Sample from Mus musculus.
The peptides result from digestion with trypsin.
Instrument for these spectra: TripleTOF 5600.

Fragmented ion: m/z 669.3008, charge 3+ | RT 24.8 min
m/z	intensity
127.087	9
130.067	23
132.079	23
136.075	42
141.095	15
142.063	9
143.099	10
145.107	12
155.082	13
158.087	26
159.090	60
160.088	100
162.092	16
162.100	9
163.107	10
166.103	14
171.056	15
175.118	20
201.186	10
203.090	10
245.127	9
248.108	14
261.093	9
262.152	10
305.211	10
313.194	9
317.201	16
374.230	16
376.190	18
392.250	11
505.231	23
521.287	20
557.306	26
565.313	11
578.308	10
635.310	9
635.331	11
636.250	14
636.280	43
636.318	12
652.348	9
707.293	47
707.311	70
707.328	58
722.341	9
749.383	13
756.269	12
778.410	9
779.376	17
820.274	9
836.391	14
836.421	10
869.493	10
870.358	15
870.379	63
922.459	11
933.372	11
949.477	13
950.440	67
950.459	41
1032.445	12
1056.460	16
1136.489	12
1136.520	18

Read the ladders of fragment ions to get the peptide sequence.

The precursor at m/z 669.3008 with charge 3+ has a neutral mass of 2004.881 Da.

y series, C-terminal end first, starting from the mass of water plus a proton (19.018):
y1 175.118: +156.100 = R
y2 262.152: +87.034 = S
y3 376.190: +114.038 = N
y4 505.231: +129.041 = E
y5 636.280: +131.049 = M
y6 707.311: +71.031 = A
y7 870.379: +163.068 = Y
y8 1056.460: +186.081 = W
Interval from the last y ion to the full peptide (MH+): 949.43 = a stretch of undetermined residues

b-ion ladder, read starting at the N-terminus, from a single proton (1.007):
b1 392.250: +391.243 = S with the terminal +304.21
b2 521.287: +129.037 = E
b3 578.308: +57.021 = G
b4 635.331: +57.023 = G
b6 779.376: +144.045 = possibly G + S (order not shown)
b7 836.391: +57.015 = G
b8 950.440: +114.049 = N
b9 1136.520: +186.080 = W

The steps fix [iTRAQ8plex]-SEGG[gap 144.045]GNWYAMENSR, where a mass stands for residues that they leave open.

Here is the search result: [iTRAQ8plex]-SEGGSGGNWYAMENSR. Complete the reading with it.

Gap 144.045 -> SG (144.053)
Calculated mass 2004.890 Da; observed 2004.881 Da.

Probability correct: 0.99
Fragment ions: Y immonium = 136.075 | W immonium = 159.090 | y(1) = 175.118 | y(2)-17 = 245.127 | y(2) = 262.152 | intact tag = 305.211 | y(3) = 376.190 | b(1) = 392.250 | y(4) = 505.231 | b(2) = 521.287 | b(3) = 578.308 | b(4) = 635.331 | y(5) = 636.280 | y(6) = 707.311 | b(6) = 779.376 | b(7) = 836.391 | y(7) = 870.379 | b(8) = 950.440 | y(8) = 1056.460 | b(9) = 1136.520